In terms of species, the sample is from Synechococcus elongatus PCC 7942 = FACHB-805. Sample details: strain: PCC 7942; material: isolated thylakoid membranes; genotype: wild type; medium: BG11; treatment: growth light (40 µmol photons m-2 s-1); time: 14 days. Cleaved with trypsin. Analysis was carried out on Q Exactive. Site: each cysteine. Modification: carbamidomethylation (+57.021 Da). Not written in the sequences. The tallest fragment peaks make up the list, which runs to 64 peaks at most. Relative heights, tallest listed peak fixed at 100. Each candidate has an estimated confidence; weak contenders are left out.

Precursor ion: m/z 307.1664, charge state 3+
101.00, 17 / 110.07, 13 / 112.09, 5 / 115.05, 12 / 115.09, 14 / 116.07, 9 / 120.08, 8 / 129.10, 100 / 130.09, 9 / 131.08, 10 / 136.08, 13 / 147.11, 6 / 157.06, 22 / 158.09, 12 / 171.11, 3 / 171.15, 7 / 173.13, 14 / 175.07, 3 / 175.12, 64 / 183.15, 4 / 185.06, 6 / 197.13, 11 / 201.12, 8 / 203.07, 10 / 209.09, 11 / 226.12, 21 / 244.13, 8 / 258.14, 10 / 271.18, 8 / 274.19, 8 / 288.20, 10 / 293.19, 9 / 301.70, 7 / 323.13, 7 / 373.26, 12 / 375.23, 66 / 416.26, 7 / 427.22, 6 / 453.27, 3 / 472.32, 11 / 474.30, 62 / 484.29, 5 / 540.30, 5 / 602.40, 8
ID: SDDKVSLR [0.99]
PTMs: none
Calculated monoisotopic mass: 918.4771 Da
Mass error: +0.3 ppm
Share of listed intensity explained: 40%
Backbone bonds with an ion: 6 of 7
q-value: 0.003
Neutral mass: 918.477 Da
Cleavage: one end was not made by the enzyme
Labelled peaks:
112.09,imm. R-NH3
158.09,y1-NH3
175.07,a2
175.12,y1
185.06,b2-H2O
203.07,b2
271.18,y2-NH3
288.20,y2
293.19,y5-NH3 2+
301.70,y5 2+
375.23,y3
474.30,y4
602.40,y5